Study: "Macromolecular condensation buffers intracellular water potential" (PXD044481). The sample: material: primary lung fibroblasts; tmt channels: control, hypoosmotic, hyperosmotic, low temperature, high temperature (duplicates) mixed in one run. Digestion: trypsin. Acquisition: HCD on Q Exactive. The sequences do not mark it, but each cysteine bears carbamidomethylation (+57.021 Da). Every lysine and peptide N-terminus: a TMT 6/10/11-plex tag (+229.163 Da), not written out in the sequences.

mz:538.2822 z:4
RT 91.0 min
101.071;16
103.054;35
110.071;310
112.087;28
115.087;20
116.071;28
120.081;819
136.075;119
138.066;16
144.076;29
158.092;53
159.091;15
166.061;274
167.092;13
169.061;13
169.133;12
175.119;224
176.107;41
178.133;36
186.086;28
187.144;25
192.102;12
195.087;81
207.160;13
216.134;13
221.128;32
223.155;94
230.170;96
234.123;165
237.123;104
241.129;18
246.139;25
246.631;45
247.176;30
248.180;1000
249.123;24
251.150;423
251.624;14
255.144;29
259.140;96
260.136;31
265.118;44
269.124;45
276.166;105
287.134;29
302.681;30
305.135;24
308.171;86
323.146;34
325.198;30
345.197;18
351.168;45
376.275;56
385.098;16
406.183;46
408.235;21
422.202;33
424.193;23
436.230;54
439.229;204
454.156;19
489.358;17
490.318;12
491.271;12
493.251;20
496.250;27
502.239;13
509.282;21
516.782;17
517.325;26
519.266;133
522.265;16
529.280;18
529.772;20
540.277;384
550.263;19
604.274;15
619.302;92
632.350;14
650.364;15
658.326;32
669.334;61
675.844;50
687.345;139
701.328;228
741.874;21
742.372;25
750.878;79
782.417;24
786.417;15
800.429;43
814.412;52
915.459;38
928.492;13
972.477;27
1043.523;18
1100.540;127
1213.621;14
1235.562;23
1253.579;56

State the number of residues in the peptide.
17 residues.

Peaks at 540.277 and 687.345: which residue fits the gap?
The observed gap, 147.068, agrees with the residue mass of phenylalanine (F), 147.068.

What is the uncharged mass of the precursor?
2149.100 Da [(m/z − 1.00728) × 4].

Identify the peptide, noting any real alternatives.
IHGQTIPSDGDIFTYTR (confidence 0.99)

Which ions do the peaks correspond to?
mz,ion
120.081,Imm-F
540.277,y4
110.071,Imm-H
175.119,y1
439.229,y3
687.345,y5
136.075,Imm-Y
276.166,y2
230.170,tag ion
259.140,y2-NH3
669.334,y5-H2O
1253.579,y11-H2O
158.092,y1-NH3
675.844,b11++
269.124,int. GQT-H2O
800.429,y6
915.459,y7
323.146,int. HGQ
422.202,y3-NH3
287.134,int. GQT
112.087,Imm-R-NH3
972.477,y8
782.417,y6-H2O
424.193,int. HGQT
522.265,y4-H2O
101.071,Imm-Q

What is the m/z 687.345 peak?
The ion y5 gives the peak at m/z 687.345; it corresponds to the last 5 residues (FTYTR), charge 1+.

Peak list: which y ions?
y1, y2, y3, y4, y5, y6, y7 and y8.